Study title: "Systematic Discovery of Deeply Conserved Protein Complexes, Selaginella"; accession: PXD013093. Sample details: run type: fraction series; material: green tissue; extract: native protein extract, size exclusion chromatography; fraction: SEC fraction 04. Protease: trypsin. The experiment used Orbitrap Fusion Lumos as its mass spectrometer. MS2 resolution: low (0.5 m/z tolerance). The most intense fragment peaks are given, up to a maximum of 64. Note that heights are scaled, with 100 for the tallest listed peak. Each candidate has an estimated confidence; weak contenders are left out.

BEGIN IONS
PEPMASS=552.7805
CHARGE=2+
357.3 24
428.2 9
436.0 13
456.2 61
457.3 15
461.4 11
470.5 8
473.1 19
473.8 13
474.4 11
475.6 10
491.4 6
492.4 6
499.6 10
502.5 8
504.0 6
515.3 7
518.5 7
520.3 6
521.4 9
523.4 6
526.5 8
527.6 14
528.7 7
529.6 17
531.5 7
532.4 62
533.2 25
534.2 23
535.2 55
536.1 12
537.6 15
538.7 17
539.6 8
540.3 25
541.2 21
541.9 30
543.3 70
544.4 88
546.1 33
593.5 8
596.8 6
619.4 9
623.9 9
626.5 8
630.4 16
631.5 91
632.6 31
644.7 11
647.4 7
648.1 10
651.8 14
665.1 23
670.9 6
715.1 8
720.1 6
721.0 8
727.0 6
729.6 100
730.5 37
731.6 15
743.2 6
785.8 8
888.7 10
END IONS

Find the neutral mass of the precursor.
Using (m/z − 1.00728) × 2, the mass is 1103.546 Da.

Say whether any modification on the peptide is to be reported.
No modifications to list.

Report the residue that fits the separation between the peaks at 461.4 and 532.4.
Delta = 71.0; match: alanine (A) (residue mass 71.0).

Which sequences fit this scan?
ESSAVVANEAK
Estimated confidence: confident
Also possible: none close

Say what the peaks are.
357.3 → b4-H2O
456.2 → b5-H2O
457.3 → b5-H2O 13C
461.4 → y4
474.4 → b5
515.3 → y5-NH3
532.4 → y5
626.5 → b7-H2O
631.5 → y6
632.6 → y6 13C
730.5 → y7
731.6 → y7 13C
888.7 → y9